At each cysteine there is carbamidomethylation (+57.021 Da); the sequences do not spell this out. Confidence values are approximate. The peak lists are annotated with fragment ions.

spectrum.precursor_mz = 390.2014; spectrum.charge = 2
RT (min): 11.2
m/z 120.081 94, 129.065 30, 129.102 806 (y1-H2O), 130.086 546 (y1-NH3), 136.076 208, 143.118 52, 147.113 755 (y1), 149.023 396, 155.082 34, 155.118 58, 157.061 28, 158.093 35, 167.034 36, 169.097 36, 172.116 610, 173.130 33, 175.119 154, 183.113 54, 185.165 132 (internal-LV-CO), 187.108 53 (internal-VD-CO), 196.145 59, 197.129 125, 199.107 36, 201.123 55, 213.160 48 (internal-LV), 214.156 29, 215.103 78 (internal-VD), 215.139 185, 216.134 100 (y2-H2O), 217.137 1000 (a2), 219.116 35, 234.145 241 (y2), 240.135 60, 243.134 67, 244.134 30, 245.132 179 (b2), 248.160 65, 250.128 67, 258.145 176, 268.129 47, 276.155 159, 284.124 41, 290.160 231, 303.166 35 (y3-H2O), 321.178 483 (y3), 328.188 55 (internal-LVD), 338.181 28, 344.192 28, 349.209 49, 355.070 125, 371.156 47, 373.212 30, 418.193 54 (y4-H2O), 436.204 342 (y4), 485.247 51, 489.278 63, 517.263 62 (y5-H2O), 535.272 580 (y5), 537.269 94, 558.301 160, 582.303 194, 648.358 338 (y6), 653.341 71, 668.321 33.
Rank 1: MLVDSSK [99%]
Bonds covered: 6 of 6; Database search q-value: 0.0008; Precursor neutral mass: 778.388 Da

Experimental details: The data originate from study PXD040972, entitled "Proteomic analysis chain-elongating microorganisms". Conditions of this sample: organism: Clostridium kluyveri-dominated enrichment culture; material: cell pellet; medium: mineral medium. Protease used: trypsin. The mass spectrometer used was Q Exactive, with HCD as the fragmentation method.